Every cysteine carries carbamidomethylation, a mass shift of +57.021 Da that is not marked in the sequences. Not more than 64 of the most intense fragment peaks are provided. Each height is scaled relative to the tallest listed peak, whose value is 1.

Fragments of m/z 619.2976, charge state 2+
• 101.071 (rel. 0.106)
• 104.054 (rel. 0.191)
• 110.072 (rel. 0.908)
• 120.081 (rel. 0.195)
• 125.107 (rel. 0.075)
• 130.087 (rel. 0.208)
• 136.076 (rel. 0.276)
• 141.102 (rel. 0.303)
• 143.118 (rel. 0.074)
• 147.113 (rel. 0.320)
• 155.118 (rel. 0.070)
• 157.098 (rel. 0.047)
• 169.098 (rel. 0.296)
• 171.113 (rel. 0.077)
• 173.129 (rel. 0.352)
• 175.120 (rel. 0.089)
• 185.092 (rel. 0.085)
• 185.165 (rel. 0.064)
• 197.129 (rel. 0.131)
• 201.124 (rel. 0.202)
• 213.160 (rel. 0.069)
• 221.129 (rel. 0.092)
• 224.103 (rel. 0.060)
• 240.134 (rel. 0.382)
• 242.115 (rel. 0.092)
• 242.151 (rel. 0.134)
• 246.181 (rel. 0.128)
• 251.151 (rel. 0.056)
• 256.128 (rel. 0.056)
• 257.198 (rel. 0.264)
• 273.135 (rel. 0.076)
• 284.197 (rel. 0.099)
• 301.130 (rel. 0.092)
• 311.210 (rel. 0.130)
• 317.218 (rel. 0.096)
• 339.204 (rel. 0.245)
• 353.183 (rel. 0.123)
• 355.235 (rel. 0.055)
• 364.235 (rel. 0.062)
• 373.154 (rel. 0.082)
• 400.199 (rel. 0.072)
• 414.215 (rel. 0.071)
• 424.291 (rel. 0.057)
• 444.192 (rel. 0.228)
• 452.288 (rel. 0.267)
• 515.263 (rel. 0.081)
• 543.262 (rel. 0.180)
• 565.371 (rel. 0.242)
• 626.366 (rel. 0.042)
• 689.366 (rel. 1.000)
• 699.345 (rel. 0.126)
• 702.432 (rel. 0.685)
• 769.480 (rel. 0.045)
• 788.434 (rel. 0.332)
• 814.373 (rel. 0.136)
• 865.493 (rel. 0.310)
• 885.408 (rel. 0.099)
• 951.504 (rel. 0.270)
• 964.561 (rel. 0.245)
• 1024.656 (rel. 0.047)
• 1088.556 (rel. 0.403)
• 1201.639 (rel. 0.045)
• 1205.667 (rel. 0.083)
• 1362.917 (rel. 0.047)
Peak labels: imm Q 101.071; imm F 120.081; y(1) 175.120; a(2) 197.129; b(3) 353.183; y(5) 699.345; y(6) 814.373; y(7) 885.408
Possible peptides:
#1 [Gln->pyro-Glu]-QLQADFEFTR [0.90]
Modifications: cyclisation to pyroglutamate on the N-terminus | Calculated monoisotopic mass: 1236.5775 Da | Precursor mass error: +2.5 ppm | Share of listed intensity explained: 9% | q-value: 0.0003 | From protein: Tryptophanase (tnaA, A0AAE6M6Z0) | Location: 397-406 | Residues the ladder does not order: Q1-Q3, F6-T9
Likely interfering peptide: LSPAAVLLHYVPSGMAVK (3+), giving y(1) 147.113; b(2) 201.124; y(2) 246.181; y(3) 317.218; y(7) 689.366; y(8) 788.434; y(10) 1088.556; y(11) 1201.639

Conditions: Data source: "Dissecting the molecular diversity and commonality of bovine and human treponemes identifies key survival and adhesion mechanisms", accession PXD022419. Experimental condition: material: cell pellet. The proteins underwent trypsin digestion. Measured on Q Exactive.